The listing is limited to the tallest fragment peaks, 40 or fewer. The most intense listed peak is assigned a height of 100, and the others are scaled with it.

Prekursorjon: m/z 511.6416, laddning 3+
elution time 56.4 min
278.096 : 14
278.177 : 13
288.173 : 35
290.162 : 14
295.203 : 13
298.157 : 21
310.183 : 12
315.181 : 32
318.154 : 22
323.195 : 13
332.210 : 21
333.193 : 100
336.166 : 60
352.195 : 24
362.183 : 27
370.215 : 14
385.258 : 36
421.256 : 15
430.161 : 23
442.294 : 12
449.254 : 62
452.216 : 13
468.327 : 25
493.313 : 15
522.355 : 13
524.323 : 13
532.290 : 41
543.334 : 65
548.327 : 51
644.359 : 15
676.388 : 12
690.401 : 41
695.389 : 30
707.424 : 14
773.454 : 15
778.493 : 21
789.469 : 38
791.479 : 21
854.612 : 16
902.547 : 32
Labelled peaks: y_2 at 333.193 | y_4 at 543.334 | y_5 at 690.401 | y_6 at 789.469 | y_7 at 902.547 | y_2-H2O at 315.181 | int PTH at 336.166 | int PTHL at 449.254 | int PVPTH at 532.290 | int PTHLVF at 695.389
Rank 1: VPVPTHLVFPIWK
P(correct): 90%
Modified residues: none
Error: +7.5 ppm
Intensity explained: 47%
Backbone bonds with an ion: 5 of 12
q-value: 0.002
Protein match: Growth-regulating factor (LOC123426113, A0A8I6X839)
Residues: 174-186
Protein's organism: Hordeum vulgare
Precursor neutral mass: 1531.903 Da
Order not shown by the fragments: V1-H6, P10-I11, W12-K13

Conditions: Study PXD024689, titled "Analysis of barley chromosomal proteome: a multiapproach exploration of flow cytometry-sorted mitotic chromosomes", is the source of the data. The material is from Hordeum vulgare. Recorded for this sample: strain: Morex. For digestion, trypsin was used. Data acquired on maXis.